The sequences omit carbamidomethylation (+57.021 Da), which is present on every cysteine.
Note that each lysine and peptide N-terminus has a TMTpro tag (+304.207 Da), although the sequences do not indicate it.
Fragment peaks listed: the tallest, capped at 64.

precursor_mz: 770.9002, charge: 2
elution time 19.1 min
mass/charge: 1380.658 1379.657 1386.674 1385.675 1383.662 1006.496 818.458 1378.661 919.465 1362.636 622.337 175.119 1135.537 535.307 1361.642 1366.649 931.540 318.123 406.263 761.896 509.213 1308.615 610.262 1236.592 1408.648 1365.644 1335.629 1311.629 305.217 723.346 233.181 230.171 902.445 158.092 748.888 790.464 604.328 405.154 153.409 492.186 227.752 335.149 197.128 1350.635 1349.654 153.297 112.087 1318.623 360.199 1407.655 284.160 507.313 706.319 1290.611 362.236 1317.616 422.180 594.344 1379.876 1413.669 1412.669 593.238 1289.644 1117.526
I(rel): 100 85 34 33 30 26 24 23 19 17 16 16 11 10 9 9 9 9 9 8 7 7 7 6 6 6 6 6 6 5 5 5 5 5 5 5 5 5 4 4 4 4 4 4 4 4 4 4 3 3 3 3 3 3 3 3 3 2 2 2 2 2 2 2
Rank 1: TESPVLTSSCR
Reliability: near certain
Molecular formula: C57[13C]7H110N16[15N]2O23S; Monoisotopic mass: 1539.7887 Da; From protein: Protein unc-45 homolog A (UNC45A, Q9H3U1); Position in protein: 654-664; Residues the ladder does not order: P4-V5
Fragment annotation:
175.119 y1
335.149 y2
422.180 y3
509.213 y4
610.262 y5
723.346 y6
919.465 y8
1006.496 y9
1135.537 y10
406.263 b1
535.307 b2
622.337 b3
818.458 b5
931.540 b6
158.092 y1-17
318.123 y2-17
405.154 y3-17
492.186 y4-17
593.238 y5-17
706.319 y6-17
902.445 y8-17
1117.526 y10-18
604.328 b3-18
507.313 a2
594.344 a3
790.464 a5
761.896 parent-18^2
284.160 internal SPV
112.087 Imm-R-17
305.217 intact tag

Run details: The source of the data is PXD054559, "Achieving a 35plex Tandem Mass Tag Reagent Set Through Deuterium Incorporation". This one is from Homo sapiens. Sample conditions: material: cells. The peptides result from digestion with trypsin. Fragmentation was done with HCD.